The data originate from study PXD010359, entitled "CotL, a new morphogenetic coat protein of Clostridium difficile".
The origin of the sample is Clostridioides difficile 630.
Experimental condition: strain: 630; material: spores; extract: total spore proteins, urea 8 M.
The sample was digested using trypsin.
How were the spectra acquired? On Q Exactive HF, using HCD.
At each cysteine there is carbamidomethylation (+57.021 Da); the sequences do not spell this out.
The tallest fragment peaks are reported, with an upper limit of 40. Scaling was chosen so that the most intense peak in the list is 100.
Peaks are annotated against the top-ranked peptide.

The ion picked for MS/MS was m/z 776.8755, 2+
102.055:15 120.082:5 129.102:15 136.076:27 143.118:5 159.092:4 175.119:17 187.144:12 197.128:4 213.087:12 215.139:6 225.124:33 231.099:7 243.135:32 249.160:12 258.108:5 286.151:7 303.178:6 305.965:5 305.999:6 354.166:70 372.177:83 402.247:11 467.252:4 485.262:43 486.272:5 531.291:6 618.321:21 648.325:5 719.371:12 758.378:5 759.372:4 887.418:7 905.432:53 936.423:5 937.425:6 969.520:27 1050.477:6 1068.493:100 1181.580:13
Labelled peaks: 175.12 = y1 +R, 303.18 = y2 +Q, 402.25 = y3 +V, 531.29 = y4 +E, 618.32 = y5 +S, 719.37 = y6 +T, 905.43 = y8 +EG, 1068.49 = y9 +Y, 1181.58 = y10 +I, 243.14 = b2 +[Formyl]-IT, 372.18 = b3 +E, 485.26 = b4 +I, 648.33 = b5 +Y, 286.15 = y2-NH3, 758.38 = y7-H2O, 759.37 = y7-NH3, 887.42 = y8-H2O, 225.12 = b2-H2O, 354.17 = b3-H2O, 467.25 = b4-H2O, 215.14 = a2, 213.09 = internal-TE-H2O, 231.10 = internal-TE, 102.06 = E immonium, 136.08 = Y immonium
Peptide candidates:
#1 [Formyl]-ITEIYEGTSEVQR, 90%
Error: -3.4 ppm
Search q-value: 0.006
Organism: Clostridioides difficile
Observed mass: 1551.736 Da